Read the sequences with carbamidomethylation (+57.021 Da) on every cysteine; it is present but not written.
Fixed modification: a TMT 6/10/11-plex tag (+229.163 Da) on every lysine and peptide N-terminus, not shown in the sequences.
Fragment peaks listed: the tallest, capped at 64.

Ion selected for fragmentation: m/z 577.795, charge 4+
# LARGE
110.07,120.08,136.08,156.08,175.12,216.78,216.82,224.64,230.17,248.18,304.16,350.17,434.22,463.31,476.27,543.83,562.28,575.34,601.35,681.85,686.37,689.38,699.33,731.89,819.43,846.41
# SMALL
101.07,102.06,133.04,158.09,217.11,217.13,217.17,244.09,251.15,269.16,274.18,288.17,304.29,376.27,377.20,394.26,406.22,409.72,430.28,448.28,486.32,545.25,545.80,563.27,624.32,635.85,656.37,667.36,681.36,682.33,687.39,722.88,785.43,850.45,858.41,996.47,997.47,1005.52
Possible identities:
1. M(ox)VVNEGADGGQSVYHIHLH (confidence 90%)
Chemical formula: C97[13C]4H155N28[15N]O31S
Cleavages seen: 11 of 18
Protein: Adenosine 5'-monophosphoramidase HINT1 (Hint1, P62959)
Protein positions: 96-114
Protein's organism: Rattus norvegicus
Specificity: one end was not made by the enzyme
Peak annotations: 110.07 is imm H, 156.08 is y1, 476.27 is b2, 575.34 is b3, 230.17 is tag ion, 350.17 is internal SVY, 689.38 is b4, 819.43 is y6, 136.08 is imm Y, 102.06 is imm E, 244.09 is internal GAD, 251.15 is y2-H2O, 101.07 is imm Q, 448.28 is a2, 377.20 is b1, 269.16 is y2, 656.37 is y5, 1005.52 is y8, 406.22 is y3, 624.32 is y11++

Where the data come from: The analysed material came from Rattus norvegicus. The sample: material: adenohypophysis; multiplexed conditions: negative control and GnRH (gonadorelin) treated. Proteolytic enzyme: trypsin. Fragmentation: HCD; instrument: Q Exactive HF.